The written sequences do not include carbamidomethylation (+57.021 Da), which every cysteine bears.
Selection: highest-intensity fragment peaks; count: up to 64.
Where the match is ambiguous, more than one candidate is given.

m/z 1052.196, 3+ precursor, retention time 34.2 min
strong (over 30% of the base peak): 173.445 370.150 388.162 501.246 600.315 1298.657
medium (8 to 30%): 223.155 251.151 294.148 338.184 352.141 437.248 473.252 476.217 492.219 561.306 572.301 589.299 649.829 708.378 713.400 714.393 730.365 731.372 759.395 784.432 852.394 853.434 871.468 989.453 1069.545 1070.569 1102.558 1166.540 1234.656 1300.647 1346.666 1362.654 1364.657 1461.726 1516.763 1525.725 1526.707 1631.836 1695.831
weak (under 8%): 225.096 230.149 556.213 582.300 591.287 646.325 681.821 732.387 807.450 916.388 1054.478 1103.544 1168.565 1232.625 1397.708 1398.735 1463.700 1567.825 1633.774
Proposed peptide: YSHIVIASPTYNLGIYPVIHNFVM[+15.9949]DM[+15.9949]K, 50% / YSHLVIASPTYNLGIYPVIHNFVM[+15.9949]DM[+15.9949]K, 50%
Precursor neutral mass: 3153.566 Da
Ions assigned (best match): b3 = 388.162 | b4 = 501.246 | b5 = 600.315 | y11-CH4SO = 1298.657 | b3-H2O = 370.150 | b8 = 871.468 | y11 = 1362.654 | b6 = 713.400 | a4 = 473.252 | y12-CH4SO = 1461.726 | b7 = 784.432 | y8-CH4SO = 989.453 | y2 = 294.148 | internal-PTYN = 476.217 | y7-CH4SO = 852.394 | y14-CH4SO = 1631.836 | internal-HI = 251.151 | y12 = 1525.725 | internal-HI-CO = 223.155 | internal-PTYNL = 589.299 | internal-PVIHNF = 708.378 | internal-SHI = 338.184 | y9 = 1166.540 | b12 = 1346.666 | y11-CH4SO++ = 649.829 | b14 = 1516.763 | y14 = 1695.831 | internal-SHIV = 437.248 | y2-CH4SO = 230.149 | b5-H2O = 582.300 | internal-SH = 225.096 | y11++ = 681.821 | y7 = 916.388 | y4 = 556.213 | b11 = 1232.625 | internal-PTYNLG = 646.325

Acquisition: The analysed material came from Fusobacterium nucleatum subsp. nucleatum ATCC 23726. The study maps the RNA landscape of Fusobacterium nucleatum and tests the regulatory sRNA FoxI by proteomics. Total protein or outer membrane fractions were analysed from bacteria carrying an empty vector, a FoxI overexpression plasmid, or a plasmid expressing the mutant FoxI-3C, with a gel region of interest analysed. Conditions of this sample: strain: ATCC 23726. Digestion protease: trypsin. Precursors were fragmented using HCD; instrument: Orbitrap Fusion.